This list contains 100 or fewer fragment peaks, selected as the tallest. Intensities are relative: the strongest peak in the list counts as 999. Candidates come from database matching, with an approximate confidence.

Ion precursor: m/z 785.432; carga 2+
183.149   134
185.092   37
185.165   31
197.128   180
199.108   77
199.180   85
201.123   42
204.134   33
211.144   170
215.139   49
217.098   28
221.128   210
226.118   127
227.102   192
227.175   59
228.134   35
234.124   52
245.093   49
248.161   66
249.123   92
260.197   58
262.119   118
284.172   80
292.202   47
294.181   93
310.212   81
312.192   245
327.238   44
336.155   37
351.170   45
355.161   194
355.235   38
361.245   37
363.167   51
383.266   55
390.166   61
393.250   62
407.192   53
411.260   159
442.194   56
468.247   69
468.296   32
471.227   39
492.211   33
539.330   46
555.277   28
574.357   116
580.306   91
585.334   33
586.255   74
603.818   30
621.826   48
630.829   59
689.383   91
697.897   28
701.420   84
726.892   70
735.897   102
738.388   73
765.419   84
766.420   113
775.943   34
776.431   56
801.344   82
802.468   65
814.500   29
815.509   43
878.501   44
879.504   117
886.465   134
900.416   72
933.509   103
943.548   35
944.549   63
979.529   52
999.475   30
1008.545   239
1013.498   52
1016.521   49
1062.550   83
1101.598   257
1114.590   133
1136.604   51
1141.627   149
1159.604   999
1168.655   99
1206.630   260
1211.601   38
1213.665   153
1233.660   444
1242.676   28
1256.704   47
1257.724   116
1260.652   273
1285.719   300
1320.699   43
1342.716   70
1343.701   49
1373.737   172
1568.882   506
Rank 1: VPLTPEMIDSQVLK
Confidence: 99%
Elemental formula: C70H120N16O22S | Theoretical neutral mass: 1568.8484 Da | Intensity explained: 34% | Protein match: Serine/threonine-protein kinase KIN2 (KIN2, P13186) | Protein's organism: Saccharomyces cerevisiae | Measured neutral mass: 1568.849 Da | Order not fixed by the main ion series: S10-Q11, L13-K14
Annotation: 197.128 (b2) | 260.197 (y2) | 292.202 (b3-18) | 294.181 (int. PLT-18) | 310.212 (b3) | 312.192 (int. PLT) | 383.266 (a4) | 393.250 (b4-18) | 411.260 (b4) | 471.227 (int. PEMI) | 574.357 (y5) | 580.306 (y10(2+)) | 586.255 (int. PEMID) | 621.826 (y11-18(2+)) | 630.829 (y11(2+)) | 689.383 (y6) | 726.892 (y13-18(2+)) | 735.897 (y13(2+)) | 776.431 (precursor-18(2+)) | 802.468 (y7) | 933.509 (y8) | 1062.550 (y9) | 1159.604 (y10) | 1211.601 (b11) | 1260.652 (y11) | 1373.737 (y12)

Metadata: Species: Saccharomyces cerevisiae. Experimental condition: material: affinity pull-down eluate. The peptides come from proteins digested with trypsin. Data were collected on Orbitrap Fusion Lumos. Fragment m/z values are singly charged equivalents where a charge could be assigned, and as recorded otherwise.